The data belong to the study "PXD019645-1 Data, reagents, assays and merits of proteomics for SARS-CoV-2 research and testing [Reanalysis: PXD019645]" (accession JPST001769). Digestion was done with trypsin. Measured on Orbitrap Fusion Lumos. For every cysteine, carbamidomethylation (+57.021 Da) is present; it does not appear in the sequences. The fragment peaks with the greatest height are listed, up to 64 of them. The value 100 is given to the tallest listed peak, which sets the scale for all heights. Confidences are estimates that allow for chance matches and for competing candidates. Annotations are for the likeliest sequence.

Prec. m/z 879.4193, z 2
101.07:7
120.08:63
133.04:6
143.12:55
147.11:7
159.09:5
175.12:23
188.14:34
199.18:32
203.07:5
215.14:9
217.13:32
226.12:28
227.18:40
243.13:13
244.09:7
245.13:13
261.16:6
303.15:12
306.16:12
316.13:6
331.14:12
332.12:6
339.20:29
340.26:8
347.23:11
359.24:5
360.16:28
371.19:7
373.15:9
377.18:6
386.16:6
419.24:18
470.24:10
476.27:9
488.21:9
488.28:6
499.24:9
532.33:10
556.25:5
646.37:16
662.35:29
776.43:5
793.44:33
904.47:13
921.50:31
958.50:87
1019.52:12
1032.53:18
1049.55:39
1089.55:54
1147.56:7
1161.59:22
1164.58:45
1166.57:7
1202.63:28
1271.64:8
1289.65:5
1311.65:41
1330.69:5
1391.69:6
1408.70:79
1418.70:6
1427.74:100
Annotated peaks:
101.07,imm Q
120.08,imm F
175.12,y1
203.07,b2
306.16,y2
360.16,int PFD
419.24,y3
488.21,int PFDQ
488.28,int FNIL
532.33,y4
646.37,y5
793.44,y6
904.47,y7-NH3
921.50,y7
1032.53,y8-NH3
1049.55,y8
1147.56,y9-NH3
1164.58,y9
1311.65,y10
1391.69,y11-NH3
1408.70,y11
Best match: DSFPFDQQFNILMR
Estimated probability: 99%
Modifications: none
Error: -0.1 ppm
Share of listed intensity explained: 39%
Bonds covered: 12 of 13
Measured neutral mass: 1756.824 Da
Stretches of unproven order: D1-S2